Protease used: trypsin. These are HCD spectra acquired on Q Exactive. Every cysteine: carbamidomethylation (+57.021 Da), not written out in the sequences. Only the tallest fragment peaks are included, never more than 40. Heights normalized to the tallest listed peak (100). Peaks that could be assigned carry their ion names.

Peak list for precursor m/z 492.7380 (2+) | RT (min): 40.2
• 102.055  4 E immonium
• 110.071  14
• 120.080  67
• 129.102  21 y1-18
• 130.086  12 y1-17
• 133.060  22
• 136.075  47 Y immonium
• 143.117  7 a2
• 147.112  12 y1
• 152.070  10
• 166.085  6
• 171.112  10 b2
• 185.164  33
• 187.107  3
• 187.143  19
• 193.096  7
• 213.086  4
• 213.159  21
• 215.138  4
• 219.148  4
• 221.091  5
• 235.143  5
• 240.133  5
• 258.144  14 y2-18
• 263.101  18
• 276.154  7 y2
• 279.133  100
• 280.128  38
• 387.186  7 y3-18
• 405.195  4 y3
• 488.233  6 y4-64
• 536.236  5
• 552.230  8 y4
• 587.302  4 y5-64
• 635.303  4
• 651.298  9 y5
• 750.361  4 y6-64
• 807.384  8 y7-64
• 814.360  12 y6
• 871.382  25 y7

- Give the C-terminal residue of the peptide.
  Lysine, written K.

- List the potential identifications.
  1. LGYVM[Oxidation]EEK - 0.99

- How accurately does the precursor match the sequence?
  The expected m/z is 492.7390, making the error -2.0 ppm.

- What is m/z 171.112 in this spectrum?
  The peak at m/z 171.112 is the ion b2, which here means the first 2 residues (LG), charge 1+.